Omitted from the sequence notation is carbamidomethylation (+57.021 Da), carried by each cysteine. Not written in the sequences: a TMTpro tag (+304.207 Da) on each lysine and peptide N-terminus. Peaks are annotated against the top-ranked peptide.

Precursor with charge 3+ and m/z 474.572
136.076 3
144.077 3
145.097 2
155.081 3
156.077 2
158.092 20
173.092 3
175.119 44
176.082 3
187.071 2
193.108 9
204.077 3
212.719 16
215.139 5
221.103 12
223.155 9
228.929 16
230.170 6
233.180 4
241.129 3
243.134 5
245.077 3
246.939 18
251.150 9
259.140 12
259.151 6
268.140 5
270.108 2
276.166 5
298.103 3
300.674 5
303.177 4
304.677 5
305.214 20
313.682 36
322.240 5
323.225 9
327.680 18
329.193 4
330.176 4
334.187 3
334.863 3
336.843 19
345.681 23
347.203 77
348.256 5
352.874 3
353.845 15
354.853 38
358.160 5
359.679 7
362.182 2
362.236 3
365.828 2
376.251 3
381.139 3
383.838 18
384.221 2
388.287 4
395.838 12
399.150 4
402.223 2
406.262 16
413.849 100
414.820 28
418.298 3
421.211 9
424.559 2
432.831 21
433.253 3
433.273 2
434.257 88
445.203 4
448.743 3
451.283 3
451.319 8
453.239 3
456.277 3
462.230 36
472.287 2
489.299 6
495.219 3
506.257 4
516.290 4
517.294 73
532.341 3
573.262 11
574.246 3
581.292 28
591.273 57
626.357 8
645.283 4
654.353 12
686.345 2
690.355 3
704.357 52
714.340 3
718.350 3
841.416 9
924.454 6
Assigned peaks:
145.097  internal-AT-CO
155.081  internal-AT-H2O
158.092  y1-NH3
173.092  internal-AT
175.119  y1
187.071  internal-DA
215.139  internal-LE-CO
223.155  internal-HL-CO
243.134  internal-LE
245.077  internal-ED
251.150  internal-HL
259.140  y2-NH3
276.166  y2
305.214  whole tag
329.193  y3-H2O
330.176  y3-NH3
347.203  y3
358.160  internal-LED
359.679  b3++
406.262  a1
421.211  y7++
434.257  b1
445.203  y4-NH3
453.239  precursor-CH4SO+++
462.230  y4
495.219  internal-HLED
517.294  b2-CH4SO
573.262  y5-H2O
574.246  y5-NH3
581.292  b2
591.273  y5
654.353  b3-CH4SO
686.345  y6-H2O
690.355  a3
704.357  y6
718.350  b3
841.416  y7
924.454  y8-CH4SO
Sequence: EM(ox)HLEDATR
Assignment confidence: high
Not ruled out: n/a
Chemical formula: C52[13C]7H97N15[15N]2O21S
Cleavages seen: 8 of 8
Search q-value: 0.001

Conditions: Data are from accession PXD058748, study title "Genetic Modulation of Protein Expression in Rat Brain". Derived from Rattus norvegicus. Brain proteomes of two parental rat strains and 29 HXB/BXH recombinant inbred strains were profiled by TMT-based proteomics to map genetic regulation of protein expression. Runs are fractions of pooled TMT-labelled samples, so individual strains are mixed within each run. Sample conditions: material: whole brain. Digested with trypsin. The spectra come from Orbitrap Fusion, and fragmentation was by HCD.